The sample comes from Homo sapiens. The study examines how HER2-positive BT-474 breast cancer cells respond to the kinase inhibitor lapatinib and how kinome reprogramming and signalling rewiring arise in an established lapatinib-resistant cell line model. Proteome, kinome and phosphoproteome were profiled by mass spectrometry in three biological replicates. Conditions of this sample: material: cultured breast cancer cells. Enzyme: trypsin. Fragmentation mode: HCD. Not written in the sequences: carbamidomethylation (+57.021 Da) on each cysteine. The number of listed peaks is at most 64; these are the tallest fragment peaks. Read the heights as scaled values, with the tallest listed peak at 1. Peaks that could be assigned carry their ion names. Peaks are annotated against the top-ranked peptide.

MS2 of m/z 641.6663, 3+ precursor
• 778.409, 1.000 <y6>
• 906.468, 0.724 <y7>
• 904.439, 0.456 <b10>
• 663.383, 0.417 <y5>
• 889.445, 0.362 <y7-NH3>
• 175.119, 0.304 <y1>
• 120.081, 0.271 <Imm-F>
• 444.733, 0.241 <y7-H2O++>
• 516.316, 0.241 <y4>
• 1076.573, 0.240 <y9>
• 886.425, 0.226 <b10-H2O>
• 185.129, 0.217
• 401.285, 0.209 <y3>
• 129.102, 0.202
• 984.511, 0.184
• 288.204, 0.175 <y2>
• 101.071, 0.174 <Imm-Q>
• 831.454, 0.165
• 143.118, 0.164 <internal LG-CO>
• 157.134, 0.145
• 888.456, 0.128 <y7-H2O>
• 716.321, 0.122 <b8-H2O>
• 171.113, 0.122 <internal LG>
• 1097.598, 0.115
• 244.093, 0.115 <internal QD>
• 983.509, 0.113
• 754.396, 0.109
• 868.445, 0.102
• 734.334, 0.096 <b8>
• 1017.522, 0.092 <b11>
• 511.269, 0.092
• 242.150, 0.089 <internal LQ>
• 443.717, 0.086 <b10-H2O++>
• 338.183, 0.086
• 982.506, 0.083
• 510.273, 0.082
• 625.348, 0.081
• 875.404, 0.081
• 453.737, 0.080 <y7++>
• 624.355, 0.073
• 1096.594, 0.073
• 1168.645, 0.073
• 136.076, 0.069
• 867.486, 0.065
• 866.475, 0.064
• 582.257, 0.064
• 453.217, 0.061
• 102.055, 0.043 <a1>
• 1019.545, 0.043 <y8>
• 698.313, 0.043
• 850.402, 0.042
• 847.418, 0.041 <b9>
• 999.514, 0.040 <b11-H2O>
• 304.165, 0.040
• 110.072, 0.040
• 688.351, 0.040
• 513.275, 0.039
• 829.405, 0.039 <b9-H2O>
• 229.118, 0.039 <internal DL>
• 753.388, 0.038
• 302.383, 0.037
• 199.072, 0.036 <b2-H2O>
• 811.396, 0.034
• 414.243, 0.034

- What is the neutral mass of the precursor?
  The expression (m/z − 1.00728) × 3 evaluates to 1921.977 Da.

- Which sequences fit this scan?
  ESGKASSSLGLQDFDLLR
Confidence: confident

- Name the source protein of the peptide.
  Protein kinase C iota type (PRKCI, P41743), residues 241 to 258.